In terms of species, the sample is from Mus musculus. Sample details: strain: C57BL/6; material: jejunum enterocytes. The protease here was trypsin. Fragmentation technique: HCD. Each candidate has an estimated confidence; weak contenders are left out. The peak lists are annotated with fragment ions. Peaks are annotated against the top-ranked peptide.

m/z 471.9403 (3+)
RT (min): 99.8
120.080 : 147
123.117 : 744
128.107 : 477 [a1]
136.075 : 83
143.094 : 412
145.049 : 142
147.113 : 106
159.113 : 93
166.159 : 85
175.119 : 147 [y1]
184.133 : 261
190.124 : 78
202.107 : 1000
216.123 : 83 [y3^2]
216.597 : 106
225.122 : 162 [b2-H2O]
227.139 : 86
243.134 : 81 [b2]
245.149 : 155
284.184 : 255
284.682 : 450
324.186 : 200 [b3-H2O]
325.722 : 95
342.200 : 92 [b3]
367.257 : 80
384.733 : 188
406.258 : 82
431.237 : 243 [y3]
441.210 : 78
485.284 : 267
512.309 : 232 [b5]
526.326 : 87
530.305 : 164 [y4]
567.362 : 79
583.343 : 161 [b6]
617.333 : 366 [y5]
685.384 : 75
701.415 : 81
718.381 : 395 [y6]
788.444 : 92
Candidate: [Acetyl]-LSVLGAITSVQQR
Confidence: probable, 85%
Close rivals: something else (outside chance, 15%)
Modified residues: acetylation on the N-terminus
Monoisotopic mass: 1412.7987 Da
Explained intensity: 34%
Backbone bonds with an ion: 9 of 12
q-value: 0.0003
From protein: Eukaryotic peptide chain release factor subunit 1 (Etf1, Q8BWY3)
Residues: 69-81